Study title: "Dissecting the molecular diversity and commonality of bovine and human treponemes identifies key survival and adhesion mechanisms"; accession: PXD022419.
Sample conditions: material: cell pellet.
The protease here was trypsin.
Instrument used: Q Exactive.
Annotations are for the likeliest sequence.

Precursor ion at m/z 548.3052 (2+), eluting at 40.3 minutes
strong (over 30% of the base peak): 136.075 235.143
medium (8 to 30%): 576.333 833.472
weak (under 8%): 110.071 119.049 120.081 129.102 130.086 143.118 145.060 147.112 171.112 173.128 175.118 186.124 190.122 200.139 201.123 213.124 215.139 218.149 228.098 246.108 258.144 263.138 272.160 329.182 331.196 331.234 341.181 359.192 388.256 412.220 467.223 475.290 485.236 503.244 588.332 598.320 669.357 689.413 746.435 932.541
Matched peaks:
129.102: y1-H2O
130.086: y1-NH3
136.075: immonium Y
143.118: GI-CO internal
145.060: SG internal
147.112: y1
171.112: GI internal
200.139: y2-H2O
201.123: y2-NH3
215.139: IT internal
218.149: y2
228.098: TSG-H2O internal
235.143: a2
246.108: TSG internal
258.144: SGI internal
263.138: b2
272.160: GIT internal
329.182: SGLA internal
331.234: y3
359.192: SGIT internal
388.256: y4
475.290: y5
576.333: y6
689.413: y7
746.435: y8
833.472: y9
932.541: y10
Peptide call: YVSGITSGLAK (0.99)
Modified residues: none
Molecular formula: C49H82N12O16
Bonds covered: 10 of 10
Source protein: Competence protein ComEA helix-hairpin-helix repeat region (HMPREF9195_00859, A0AA87NN62)
Protein positions: 509-519
Precursor neutral mass: 1094.596 Da
Order not shown by the fragments: none